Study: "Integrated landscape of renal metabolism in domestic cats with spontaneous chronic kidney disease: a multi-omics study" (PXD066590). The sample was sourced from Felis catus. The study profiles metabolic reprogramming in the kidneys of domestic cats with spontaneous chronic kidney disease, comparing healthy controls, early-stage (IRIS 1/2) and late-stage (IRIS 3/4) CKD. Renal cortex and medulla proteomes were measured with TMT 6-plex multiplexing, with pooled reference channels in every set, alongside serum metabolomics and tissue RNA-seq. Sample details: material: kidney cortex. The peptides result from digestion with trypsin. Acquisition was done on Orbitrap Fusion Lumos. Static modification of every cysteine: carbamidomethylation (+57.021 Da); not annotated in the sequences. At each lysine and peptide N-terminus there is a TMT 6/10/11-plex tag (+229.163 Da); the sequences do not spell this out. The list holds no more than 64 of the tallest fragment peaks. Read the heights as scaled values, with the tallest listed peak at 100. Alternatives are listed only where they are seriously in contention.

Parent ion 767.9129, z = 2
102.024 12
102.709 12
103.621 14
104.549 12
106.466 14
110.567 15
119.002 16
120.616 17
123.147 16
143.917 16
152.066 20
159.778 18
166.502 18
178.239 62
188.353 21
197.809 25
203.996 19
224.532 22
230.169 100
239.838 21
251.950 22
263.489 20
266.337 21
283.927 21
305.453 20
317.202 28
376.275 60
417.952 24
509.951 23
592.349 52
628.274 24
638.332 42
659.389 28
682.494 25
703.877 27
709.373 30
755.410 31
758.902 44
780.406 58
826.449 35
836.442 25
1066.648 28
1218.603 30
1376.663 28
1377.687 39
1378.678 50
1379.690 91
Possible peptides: {"SGYTAAYSEK": "high"}
Chemical formula: C63[13C]8H109N13[15N]2O22; Monoisotopic mass: 1533.8081 Da; Explained intensity: 34%; Cleavages seen: 6 of 9; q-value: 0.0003; Protein match: Insulin like growth factor 2 receptor (IGF2R, A0ABI7ZK70); Taxon: Felis catus
Peak identities:
230.169 intact tag
376.275 y1
780.406 b6
592.349 y3
758.902 precursor-H2O(2+)
638.332 b4
826.449 y5
755.410 y4
709.373 b5
317.202 b1